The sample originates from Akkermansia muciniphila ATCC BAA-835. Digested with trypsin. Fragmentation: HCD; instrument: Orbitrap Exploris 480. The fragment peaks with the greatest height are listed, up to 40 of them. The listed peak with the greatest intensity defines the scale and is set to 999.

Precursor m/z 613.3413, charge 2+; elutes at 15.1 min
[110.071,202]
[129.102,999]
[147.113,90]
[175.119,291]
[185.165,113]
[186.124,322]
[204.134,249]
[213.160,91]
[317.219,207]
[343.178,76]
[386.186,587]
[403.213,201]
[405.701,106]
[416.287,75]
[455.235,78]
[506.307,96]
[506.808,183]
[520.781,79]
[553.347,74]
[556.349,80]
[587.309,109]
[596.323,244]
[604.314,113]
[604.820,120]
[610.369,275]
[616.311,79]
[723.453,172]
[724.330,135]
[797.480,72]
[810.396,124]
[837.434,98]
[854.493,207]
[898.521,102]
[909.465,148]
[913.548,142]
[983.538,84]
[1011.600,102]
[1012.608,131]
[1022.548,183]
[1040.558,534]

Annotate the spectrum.
mz,ion
147.113,y1
204.134,y2
317.219,y3
416.287,y4
553.347,y5
610.369,y6
723.453,y7
854.493,y8
983.538,y9
1040.558,y10
520.781,y10++
186.124,b2
616.311,b6
810.396,b8
405.701,b8++
909.465,b9
455.235,b9++
1022.548,b10
129.102,y1-H2O
185.165,VL-CO internal
213.160,VL internal
110.071,immonium H

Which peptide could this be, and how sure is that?
GKGEMIGHVLGK (firm)

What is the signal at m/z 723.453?
m/z 723.453 represents y7, namely the last 7 residues (IGHVLGK), charge 1+.

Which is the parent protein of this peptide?
Peptidyl-tRNA hydrolase (pth, B2UPQ2), residues 139 to 150.

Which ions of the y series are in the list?
y1, y2, y3, y4, y5, y6, y7, y8, y9 and y10.